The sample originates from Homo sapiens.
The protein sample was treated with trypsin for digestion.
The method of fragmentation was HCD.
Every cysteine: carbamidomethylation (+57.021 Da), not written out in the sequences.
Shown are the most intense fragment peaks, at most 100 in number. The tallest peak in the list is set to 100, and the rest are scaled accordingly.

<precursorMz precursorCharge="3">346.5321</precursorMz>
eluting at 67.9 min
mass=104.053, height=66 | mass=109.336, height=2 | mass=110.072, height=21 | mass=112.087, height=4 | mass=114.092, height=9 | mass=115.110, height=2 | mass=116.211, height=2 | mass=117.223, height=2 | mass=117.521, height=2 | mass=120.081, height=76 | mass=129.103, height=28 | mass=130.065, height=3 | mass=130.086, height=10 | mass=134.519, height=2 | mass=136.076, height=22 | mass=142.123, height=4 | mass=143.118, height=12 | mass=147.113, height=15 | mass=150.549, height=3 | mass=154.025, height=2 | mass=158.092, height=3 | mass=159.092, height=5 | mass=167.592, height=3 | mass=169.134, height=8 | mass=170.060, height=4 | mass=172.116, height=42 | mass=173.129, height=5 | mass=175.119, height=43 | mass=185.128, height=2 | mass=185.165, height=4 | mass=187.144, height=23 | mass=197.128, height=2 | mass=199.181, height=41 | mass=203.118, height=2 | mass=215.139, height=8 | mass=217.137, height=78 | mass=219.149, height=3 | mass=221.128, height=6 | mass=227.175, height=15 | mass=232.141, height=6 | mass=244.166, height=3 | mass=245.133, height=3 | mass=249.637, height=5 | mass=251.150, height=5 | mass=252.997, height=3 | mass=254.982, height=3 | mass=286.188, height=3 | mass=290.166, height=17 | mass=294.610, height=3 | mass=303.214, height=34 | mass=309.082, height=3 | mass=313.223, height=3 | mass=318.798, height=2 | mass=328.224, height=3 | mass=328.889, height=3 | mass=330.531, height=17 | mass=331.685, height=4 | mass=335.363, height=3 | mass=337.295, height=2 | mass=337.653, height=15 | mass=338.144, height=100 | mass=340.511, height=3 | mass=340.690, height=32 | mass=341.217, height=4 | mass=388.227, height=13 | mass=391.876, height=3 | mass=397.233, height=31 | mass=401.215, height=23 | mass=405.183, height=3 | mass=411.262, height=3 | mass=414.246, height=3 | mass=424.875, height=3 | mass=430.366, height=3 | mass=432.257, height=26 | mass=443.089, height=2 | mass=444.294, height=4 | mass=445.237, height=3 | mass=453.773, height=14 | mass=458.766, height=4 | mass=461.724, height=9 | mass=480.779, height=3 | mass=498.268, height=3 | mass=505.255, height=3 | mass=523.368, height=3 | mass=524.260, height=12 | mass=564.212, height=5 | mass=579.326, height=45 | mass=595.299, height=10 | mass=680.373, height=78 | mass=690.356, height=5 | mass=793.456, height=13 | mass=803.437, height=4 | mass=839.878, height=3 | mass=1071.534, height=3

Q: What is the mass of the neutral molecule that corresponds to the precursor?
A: (m/z − 1.00728) × 3 = 1036.574 Da.

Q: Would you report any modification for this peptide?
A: No.

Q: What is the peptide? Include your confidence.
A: MILTFEKR
Estimated confidence: 99%

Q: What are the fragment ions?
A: 175.119 = y1 | 303.214 = y2 | 432.257 = y3 | 579.326 = y4 | 290.166 = y4++ | 680.373 = y5 | 340.690 = y5++ | 793.456 = y6 | 397.233 = y6++ | 453.773 = y7++ | 245.133 = b2 | 158.092 = y1-NH3 | 286.188 = y2-NH3 | 414.246 = y3-H2O | 331.685 = y5-H2O++ | 388.227 = y6-H2O++ | 217.137 = a2 | 187.144 = int(LT-CO) | 197.128 = int(LT-H2O) | 199.181 = int(IL-CO) | 215.139 = int(LT) | 227.175 = int(IL) | 328.224 = int(ILT) | 104.053 = immonium M | 112.087 = immonium R-NH3 | 120.081 = immonium F

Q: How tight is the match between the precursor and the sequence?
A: Theory gives m/z 346.5319; the error is then +0.5 ppm.

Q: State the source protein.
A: Beta-catenin-like protein 1 (CTNNBL1, Q8WYA6), residues 85 to 92.